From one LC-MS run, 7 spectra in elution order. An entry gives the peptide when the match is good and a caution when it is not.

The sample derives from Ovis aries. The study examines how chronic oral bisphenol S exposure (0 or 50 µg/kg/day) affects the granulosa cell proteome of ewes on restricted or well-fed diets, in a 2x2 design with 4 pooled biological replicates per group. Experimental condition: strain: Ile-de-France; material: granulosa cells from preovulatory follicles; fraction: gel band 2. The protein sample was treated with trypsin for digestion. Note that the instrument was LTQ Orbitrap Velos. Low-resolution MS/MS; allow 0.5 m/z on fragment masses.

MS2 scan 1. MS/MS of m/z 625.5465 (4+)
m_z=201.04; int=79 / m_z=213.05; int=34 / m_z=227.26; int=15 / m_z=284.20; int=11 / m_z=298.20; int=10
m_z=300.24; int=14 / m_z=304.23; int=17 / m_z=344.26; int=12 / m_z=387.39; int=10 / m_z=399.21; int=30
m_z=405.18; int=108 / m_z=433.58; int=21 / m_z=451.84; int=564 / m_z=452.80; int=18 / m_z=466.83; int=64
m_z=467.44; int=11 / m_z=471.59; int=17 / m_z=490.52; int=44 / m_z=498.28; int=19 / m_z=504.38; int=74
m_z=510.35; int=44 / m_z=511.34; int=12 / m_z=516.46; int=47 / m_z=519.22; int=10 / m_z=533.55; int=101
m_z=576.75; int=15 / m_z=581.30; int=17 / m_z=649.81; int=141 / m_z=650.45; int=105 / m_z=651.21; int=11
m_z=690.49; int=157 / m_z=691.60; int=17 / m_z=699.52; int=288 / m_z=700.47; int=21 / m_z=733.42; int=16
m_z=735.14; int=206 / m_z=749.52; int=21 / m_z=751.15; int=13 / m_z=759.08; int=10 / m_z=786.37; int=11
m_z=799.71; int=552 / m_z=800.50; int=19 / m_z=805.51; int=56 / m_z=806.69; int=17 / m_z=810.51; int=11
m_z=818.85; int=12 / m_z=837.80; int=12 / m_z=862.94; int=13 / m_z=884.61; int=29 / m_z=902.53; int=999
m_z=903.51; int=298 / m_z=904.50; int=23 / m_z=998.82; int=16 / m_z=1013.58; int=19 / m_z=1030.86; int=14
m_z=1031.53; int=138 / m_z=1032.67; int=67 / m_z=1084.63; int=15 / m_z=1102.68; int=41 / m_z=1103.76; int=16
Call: RAPEHGHGVEGGNVAEPDADVTER - 90%
Mass error: +1.4 ppm
Observed mass: 2498.157 Da
What each peak is:
405.18: y3
504.38: y4
690.49: y6
805.51: y7
902.53: y8
451.84: y8^2
1031.53: y9
516.46: y9^2
1102.68: y10
699.52: b14^2
735.14: b15^2
799.71: b16^2
533.55: b16^3
884.61: y8-H2O
691.60: y6 isotope
806.69: y7 isotope
903.51: y8 isotope
1032.67: y9 isotope
1103.76: y10 isotope

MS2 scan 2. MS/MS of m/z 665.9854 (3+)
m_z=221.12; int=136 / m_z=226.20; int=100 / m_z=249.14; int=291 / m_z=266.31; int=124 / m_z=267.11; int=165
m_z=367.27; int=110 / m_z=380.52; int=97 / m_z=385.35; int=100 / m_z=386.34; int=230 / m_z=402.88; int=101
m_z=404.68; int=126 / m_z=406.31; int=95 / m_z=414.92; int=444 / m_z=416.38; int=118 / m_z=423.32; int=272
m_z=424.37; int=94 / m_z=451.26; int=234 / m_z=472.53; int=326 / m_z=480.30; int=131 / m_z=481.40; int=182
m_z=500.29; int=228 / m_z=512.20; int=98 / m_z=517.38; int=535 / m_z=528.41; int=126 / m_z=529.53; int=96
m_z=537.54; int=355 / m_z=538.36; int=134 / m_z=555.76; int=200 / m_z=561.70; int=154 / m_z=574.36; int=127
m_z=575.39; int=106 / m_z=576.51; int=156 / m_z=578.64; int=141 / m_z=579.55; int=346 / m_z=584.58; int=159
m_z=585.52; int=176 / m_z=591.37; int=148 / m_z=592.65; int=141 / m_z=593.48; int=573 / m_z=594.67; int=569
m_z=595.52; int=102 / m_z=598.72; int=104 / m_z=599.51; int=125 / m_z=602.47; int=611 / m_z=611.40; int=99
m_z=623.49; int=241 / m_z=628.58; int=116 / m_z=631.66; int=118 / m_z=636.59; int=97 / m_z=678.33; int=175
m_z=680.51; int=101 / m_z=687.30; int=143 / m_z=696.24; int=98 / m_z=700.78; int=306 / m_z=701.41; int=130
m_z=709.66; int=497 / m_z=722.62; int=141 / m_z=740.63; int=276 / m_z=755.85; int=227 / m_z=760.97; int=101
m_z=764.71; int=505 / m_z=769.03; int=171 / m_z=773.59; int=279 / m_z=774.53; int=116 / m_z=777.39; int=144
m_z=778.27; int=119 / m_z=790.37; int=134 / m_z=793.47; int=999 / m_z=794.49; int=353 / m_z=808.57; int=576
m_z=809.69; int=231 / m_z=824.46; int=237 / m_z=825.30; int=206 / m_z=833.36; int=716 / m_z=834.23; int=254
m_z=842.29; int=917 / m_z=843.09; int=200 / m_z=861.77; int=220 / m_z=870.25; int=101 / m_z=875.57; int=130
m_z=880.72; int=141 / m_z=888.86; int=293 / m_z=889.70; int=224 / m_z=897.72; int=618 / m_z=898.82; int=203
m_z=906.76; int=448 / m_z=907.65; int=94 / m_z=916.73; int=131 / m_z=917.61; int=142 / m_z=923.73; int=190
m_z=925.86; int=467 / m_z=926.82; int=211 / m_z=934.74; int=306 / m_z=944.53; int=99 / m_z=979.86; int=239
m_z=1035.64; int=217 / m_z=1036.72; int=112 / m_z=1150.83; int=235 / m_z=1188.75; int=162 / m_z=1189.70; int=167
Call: no peptide assigned
Observed mass: 1994.934 Da

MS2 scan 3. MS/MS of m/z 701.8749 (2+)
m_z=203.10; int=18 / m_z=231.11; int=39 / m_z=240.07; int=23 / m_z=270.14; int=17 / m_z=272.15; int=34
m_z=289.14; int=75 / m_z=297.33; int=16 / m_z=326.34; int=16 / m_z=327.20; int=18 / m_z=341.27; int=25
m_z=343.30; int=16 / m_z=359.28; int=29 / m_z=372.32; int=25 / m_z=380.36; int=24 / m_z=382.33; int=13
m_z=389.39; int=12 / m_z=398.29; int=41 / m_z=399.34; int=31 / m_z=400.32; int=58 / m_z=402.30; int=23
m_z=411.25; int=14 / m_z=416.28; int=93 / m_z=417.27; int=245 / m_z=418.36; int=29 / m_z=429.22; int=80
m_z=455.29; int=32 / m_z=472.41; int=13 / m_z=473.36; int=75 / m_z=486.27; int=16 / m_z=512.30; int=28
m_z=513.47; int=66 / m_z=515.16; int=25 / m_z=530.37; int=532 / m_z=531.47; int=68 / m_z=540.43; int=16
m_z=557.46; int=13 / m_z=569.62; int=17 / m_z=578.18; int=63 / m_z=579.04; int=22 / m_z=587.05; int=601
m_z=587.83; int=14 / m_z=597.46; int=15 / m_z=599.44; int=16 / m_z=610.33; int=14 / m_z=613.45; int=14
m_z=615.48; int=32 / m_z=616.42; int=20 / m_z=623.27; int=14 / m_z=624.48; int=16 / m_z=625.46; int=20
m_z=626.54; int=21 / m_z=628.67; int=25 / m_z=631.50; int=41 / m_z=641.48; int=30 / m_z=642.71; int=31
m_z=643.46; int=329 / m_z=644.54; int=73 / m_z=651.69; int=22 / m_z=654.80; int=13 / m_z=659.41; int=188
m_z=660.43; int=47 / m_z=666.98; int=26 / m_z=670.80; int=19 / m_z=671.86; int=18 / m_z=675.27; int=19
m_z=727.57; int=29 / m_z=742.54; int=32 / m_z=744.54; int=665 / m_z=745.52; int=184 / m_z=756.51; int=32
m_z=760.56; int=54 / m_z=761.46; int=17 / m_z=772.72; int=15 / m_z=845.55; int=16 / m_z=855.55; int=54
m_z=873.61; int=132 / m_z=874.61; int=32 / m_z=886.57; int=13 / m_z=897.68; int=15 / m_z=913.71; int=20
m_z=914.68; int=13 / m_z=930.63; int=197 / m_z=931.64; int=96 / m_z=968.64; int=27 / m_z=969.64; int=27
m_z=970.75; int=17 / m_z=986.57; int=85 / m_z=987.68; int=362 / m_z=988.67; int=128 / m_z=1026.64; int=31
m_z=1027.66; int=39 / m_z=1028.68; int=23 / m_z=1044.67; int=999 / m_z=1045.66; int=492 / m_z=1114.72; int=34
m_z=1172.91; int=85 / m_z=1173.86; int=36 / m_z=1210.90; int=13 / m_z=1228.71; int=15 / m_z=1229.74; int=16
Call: not identified
Observed mass: 1401.735 Da

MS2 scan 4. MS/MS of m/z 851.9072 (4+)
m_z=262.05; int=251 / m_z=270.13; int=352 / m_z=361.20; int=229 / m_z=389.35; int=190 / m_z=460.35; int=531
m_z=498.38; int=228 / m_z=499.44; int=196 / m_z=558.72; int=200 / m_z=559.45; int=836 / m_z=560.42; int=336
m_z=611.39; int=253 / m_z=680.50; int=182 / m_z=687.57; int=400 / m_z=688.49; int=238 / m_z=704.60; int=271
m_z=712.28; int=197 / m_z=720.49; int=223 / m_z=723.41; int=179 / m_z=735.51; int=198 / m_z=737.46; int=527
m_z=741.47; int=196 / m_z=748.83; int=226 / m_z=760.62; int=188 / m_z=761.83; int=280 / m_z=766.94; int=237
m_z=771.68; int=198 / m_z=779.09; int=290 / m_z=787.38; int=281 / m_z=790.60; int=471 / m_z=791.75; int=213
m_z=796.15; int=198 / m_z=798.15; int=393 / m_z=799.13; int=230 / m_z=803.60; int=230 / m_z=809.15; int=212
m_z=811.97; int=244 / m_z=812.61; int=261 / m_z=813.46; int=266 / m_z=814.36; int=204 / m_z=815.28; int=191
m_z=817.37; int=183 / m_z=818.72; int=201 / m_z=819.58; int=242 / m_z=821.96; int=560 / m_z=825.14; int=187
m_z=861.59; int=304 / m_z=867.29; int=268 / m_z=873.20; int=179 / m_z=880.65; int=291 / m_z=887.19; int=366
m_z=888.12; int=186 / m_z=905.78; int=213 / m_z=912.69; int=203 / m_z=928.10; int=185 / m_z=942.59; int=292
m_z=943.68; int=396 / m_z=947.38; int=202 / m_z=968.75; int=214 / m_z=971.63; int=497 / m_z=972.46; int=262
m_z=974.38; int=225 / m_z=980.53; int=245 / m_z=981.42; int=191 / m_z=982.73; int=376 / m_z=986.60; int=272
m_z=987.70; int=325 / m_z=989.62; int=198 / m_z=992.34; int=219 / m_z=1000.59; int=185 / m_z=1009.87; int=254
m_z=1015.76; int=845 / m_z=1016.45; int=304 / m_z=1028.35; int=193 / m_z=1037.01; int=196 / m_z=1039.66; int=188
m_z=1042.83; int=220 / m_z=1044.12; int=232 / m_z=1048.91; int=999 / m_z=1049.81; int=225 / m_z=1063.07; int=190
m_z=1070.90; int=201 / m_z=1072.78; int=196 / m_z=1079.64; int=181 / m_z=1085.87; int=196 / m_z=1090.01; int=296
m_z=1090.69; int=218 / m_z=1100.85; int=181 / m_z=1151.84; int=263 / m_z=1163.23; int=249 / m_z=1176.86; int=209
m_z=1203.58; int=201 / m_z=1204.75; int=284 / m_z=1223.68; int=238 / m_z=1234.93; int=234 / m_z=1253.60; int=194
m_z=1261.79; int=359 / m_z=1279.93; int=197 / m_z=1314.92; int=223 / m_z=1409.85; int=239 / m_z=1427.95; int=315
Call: TC(cam)VADESHAGC(cam)D(me)KSLHTLFGDELC(cam)KVATLR - 40%; alternatively TC(cam)VADESHAGC(cam)DK(me)SLHTLFGDELC(cam)KVATLR - 25%; alternatively TC(cam)VADE(me)SHAGC(cam)DKSLHTLFGDELC(cam)KVATLR - 10%; alternatively TC(cam)VAD(me)ESHAGC(cam)DKSLHTLFGDELC(cam)KVATLR - 10%; alternatively other - 15%
Localization is not certain.
Observed mass: 3403.600 Da
What each peak is (first sequence):
389.35: y3
460.35: y4
559.45: y5
687.57: y6
1204.75: y10
1261.79: y11
880.65: y15^2
980.53: y17^2
1015.76: y27^3
1048.91: y28^3
361.20: b3
723.41: b13^2
1279.93: b23^2
982.73: b26^3
942.59: b17^2 or y8-H2O
971.63: b9 or y17-H2O^2
1072.78: b19^2 or y9-NH3
560.42: y5 isotope

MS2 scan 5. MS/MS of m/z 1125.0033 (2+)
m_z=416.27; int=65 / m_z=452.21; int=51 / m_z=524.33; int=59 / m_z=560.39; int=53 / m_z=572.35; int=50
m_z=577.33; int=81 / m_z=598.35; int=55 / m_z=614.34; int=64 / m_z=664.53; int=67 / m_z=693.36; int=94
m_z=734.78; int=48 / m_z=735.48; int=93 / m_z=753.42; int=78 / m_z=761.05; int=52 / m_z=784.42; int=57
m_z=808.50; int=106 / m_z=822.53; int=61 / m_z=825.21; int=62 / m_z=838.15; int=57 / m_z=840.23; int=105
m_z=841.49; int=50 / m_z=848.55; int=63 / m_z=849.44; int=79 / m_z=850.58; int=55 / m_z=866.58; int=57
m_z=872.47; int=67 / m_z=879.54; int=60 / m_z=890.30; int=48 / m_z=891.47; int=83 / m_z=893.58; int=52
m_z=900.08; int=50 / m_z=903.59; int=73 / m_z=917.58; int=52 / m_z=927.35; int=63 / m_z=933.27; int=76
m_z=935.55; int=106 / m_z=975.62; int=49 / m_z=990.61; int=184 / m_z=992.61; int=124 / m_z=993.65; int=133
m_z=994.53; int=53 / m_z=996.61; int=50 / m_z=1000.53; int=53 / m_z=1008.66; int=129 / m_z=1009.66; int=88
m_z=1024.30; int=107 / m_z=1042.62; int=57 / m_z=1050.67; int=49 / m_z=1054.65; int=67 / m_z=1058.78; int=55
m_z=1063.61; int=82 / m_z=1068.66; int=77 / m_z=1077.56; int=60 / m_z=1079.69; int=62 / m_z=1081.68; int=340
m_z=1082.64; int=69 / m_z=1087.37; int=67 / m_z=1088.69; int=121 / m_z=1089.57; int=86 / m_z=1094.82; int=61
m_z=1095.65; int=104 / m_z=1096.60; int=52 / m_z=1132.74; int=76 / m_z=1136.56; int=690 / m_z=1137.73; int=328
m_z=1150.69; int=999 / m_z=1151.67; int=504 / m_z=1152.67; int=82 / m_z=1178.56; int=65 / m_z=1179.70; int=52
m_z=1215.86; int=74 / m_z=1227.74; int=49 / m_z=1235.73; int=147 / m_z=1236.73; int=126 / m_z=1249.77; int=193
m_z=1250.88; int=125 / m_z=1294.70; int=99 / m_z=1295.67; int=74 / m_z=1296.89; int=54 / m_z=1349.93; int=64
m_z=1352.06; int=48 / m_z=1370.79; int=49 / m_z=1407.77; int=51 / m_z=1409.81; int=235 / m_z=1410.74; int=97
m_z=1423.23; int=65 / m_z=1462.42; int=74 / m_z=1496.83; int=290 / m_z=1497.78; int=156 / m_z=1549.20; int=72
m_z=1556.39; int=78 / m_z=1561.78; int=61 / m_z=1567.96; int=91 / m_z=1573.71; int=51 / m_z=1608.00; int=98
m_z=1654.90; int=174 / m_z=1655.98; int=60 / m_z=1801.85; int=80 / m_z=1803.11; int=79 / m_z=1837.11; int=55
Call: AAASFFSASC(cam)VPC(pam)ADQSSFPK - 70%; alternatively other - 30%
Observed mass: 2247.992 Da
What each peak is:
693.36: y6
808.50: y7
879.54: y8
1150.69: y10
1249.77: y11
1409.81: y12
1496.83: y13
1567.96: y14
1654.90: y15
1801.85: y16
753.42: b8
1000.53: b10
1370.79: b13
1132.74: y10-H2O
577.33: b6-H2O
664.53: b7-H2O
735.48: b8-H2O
822.53: b9-H2O
1081.68: b11-H2O
1082.64: b11-H2O isotope
1151.67: y10 isotope
1250.88: y11 isotope
1410.74: y12 isotope
1497.78: y13 isotope
1655.98: y15 isotope

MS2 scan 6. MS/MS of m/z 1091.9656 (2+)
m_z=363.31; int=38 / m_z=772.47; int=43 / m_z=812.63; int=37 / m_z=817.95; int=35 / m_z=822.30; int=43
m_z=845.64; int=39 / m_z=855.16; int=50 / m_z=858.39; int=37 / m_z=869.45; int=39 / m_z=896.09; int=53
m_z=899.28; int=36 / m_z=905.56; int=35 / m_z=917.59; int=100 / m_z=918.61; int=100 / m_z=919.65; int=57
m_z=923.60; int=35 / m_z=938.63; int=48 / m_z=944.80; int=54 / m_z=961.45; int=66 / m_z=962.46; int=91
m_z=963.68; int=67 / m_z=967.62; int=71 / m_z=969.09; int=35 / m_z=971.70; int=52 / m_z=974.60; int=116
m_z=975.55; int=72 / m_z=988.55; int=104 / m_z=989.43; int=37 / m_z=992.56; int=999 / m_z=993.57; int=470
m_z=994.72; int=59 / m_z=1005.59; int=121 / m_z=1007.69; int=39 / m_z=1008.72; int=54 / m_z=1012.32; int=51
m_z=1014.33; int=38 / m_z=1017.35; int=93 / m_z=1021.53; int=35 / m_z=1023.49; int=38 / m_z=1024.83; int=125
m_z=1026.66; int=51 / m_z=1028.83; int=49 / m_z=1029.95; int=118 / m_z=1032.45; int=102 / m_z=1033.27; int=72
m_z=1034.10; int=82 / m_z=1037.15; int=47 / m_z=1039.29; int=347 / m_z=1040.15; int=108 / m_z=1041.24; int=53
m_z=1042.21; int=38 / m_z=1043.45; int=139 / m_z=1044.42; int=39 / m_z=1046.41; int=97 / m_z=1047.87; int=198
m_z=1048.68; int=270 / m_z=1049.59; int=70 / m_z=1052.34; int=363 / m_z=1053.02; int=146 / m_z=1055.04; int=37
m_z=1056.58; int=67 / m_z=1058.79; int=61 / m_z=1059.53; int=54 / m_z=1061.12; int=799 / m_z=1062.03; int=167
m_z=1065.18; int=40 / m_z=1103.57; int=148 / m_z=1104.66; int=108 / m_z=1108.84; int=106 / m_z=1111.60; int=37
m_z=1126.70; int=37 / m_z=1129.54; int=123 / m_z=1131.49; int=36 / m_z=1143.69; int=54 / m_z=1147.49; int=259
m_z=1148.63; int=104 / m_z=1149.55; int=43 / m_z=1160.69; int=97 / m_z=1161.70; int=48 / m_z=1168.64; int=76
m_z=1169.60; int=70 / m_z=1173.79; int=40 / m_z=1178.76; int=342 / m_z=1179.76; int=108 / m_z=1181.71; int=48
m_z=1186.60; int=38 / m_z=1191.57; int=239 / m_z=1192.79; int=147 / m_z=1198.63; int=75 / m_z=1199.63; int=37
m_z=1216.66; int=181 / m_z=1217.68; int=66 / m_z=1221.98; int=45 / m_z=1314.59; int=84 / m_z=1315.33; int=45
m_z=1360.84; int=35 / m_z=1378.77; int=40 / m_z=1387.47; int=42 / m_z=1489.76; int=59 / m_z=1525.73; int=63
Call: unknown
Observed mass: 2181.917 Da

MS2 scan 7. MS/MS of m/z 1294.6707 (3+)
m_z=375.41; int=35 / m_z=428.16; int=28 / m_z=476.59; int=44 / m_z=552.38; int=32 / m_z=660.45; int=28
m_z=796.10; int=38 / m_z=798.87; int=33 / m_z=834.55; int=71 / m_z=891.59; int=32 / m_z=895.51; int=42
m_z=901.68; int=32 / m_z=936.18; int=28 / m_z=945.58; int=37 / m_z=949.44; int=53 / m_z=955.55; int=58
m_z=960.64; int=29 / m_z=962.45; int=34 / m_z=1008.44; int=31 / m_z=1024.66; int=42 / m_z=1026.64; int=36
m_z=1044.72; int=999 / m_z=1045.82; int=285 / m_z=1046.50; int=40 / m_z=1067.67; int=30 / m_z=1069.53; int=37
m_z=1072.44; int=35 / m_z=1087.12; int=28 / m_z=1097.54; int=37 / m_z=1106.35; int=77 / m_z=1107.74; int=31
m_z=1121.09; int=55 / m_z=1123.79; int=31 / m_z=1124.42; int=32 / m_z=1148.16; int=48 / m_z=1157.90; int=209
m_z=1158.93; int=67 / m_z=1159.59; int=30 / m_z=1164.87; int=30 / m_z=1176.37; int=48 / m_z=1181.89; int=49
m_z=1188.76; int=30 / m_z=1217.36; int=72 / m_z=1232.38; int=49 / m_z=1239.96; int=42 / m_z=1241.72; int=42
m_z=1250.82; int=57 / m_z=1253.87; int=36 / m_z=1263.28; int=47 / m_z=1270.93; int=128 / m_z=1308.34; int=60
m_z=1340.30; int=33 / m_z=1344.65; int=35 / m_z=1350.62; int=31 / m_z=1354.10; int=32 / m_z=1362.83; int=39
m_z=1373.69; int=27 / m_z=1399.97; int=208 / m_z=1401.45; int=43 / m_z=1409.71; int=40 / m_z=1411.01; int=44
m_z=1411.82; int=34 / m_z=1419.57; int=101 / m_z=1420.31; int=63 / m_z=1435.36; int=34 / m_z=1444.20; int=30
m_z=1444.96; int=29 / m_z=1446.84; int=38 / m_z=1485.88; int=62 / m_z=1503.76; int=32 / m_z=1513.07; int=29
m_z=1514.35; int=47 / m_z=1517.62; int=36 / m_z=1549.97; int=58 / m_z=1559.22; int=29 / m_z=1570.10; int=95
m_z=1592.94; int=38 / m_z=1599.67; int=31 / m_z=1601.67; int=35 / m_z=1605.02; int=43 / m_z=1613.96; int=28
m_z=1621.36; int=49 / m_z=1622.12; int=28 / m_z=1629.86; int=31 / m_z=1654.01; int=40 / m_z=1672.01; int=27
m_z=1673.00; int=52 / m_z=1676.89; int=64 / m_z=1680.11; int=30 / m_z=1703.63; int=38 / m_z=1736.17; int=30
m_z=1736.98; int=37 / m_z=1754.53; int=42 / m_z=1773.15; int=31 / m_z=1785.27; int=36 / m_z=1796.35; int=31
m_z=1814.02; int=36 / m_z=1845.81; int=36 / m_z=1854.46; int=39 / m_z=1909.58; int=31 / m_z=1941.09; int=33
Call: VSQVVHSAMLDIDEEGTEGAAATGLEIIPISSLATTVR via the M+1 peak - 85%; alternatively VSQ(deam)VVHSAMLDIDEEGTEGAAATGLEIIPISSLATTVR - 5%
The 1 Da shift has two readings: isotope or deamidation.
Observed mass: 3880.990 Da (M+1 peak)
What each peak is (first sequence):
375.41: y3
660.45: y6
834.55: y8
1044.72: y10
1157.90: y11
1270.93: y12
1399.97: y13
1513.07: y14
1570.10: y15
1241.72: b25^2
1362.83: b27^2
1419.57: b28^2
1703.63: b34^2
1253.87: y12-NH3
1045.82: y10 isotope
1158.93: y11 isotope